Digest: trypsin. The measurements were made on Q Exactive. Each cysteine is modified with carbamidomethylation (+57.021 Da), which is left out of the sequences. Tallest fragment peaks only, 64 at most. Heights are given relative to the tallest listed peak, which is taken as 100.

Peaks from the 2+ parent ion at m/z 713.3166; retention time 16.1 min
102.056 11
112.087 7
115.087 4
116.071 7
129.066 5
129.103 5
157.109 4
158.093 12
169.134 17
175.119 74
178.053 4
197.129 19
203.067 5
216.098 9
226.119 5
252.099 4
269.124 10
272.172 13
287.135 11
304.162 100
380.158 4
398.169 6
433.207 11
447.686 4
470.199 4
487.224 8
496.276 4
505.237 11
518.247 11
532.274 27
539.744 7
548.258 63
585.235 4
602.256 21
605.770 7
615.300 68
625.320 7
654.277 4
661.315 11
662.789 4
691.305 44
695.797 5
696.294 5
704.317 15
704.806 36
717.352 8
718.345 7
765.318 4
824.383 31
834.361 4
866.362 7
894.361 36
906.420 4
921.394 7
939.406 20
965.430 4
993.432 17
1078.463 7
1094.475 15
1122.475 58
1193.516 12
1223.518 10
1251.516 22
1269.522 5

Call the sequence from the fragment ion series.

Precursor record: m/z 713.3166 | charge 2+ | neutral mass 1424.619 Da.

y series, reading in from the C-terminus, initial value water plus a proton (19.018):
y1 175.119: +156.101 = R
y2 304.162: +129.043 = E
y3 433.207: +129.045 = E
y4 532.274: +99.067 = V
y5 661.315: +129.041 = E
y6 824.383: +163.068 = Y
y7 939.406: +115.023 = D
Subtracting the last y ion from MH+: 486.22 = a gap, left open

b fragments, read from the N-terminus, starting with one proton (1.007):
b2 216.098: +215.091 = a gap that could be N + T, or Q + S
b4 487.224: +271.126 = a gap that could be D + R
b5 602.256: +115.032 = D
b6 765.318: +163.062 = Y
b7 894.361: +129.043 = E
b8 993.432: +99.071 = V
b9 1122.475: +129.043 = E
b10 1251.516: +129.041 = E
Interval from the last b ion to the full peptide (MH+ less H2O): 156.10 = R

Result: <215.091><271.126>DYEVEER, incomplete where a mass is shown.

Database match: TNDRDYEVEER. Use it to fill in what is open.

TN weighs 215.091, for the gap of 215.091.
DR weighs 271.128, for the gap of 271.126.
Whole peptide: calculated 1424.617 Da, measured 1424.619.

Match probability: 99%
Identified fragments: [(175.119, "y(1)"), (304.162, "y(2)"), (433.207, "y(3)"), (532.274, "y(4)"), (661.315, "y(5)"), (824.383, "y(6)"), (939.406, "y(7)"), (548.258, "y(8)++"), (605.770, "y(9)++"), (662.789, "y(10)++"), (216.098, "b(2)"), (487.224, "b(4)"), (602.256, "b(5)"), (765.318, "b(6)"), (894.361, "b(7)"), (447.686, "b(7)++"), (993.432, "b(8)"), (1122.475, "b(9)"), (1251.516, "b(10)"), (157.109, "y(1)-H2O"), (158.093, "y(1)-NH3"), (287.135, "y(2)-NH3"), (921.394, "y(7)-H2O"), (539.744, "y(8)-NH3++"), (1193.516, "y(9)-NH3"), (654.277, "y(10)-NH3++"), (585.235, "b(5)-NH3"), (866.362, "a(7)"), (965.430, "a(8)"), (1094.475, "a(9)"), (1223.518, "a(10)"), (704.317, "precursor-H2O++"), (704.806, "precursor-NH3++"), (102.056, "immonium E"), (112.087, "immonium R-NH3")]